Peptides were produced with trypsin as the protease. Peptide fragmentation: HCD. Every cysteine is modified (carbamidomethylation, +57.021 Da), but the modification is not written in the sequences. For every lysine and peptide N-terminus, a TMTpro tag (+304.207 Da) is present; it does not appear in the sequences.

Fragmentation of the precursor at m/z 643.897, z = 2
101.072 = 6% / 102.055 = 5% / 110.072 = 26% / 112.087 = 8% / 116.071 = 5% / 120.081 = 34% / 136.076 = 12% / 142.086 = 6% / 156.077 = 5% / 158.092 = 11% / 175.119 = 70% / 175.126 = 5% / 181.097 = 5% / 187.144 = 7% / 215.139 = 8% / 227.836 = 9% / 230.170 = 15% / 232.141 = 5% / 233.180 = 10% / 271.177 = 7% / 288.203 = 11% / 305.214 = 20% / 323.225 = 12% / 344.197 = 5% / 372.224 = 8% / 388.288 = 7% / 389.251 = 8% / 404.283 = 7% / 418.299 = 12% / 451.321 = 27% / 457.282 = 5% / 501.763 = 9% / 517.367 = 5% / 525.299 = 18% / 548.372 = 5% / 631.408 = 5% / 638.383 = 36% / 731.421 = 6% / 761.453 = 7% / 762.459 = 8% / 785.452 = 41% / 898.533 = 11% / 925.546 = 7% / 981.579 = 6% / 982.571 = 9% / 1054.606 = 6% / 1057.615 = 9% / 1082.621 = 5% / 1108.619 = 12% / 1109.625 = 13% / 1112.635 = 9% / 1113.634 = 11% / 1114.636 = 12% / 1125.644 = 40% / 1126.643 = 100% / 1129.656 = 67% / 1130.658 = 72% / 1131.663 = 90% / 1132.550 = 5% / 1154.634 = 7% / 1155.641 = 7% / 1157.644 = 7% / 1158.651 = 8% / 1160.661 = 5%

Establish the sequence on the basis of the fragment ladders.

The 2+ precursor ion, m/z 643.897, has neutral mass 1285.779 Da.

Series: y; read from: C-terminus; start: water plus a proton (19.018):
y1 175.119: +156.101 = R
y2 288.203: +113.084 = L/I
y3 389.251: +101.048 = T
y? 925.546: +536.295 = residues left unassigned
From the end of the y ladder to the whole peptide (MH+): 361.24 = G with the terminal +304.21

b-ion ladder, read starting at the N-terminus, from a single proton (1.007):
b2 525.299: +524.292 = a gap consistent with G + Y, after taking off the terminal +304.21
b3 638.383: +113.084 = L/I
b4 785.452: +147.069 = F
b5 898.533: +113.081 = L/I
Delta mass, final b ion to full peptide (MH+ minus water): 370.24 = residues left unassigned

Between the cleavages of b 525.299 and y 925.546, by the precursor mass: 163.05 = Y

The sequence assigned to this spectrum is GYIFLTLR, and its computed mass is 1285.772 Da. Caveat: nothing in these steps tells L from I.

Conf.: 99%
Peak identities:
m/z 112.09: imm R-NH3
m/z 120.08: imm F
m/z 136.08: imm Y
m/z 158.09: y1-NH3
m/z 175.12: y1
m/z 271.18: y2-NH3
m/z 288.20: y2
m/z 305.21: whole tag
m/z 372.22: y3-NH3
m/z 389.25: y3
m/z 525.30: b2
m/z 638.38: b3
m/z 785.45: b4
m/z 898.53: b5
m/z 925.55: y7
m/z 981.58: b6-H2O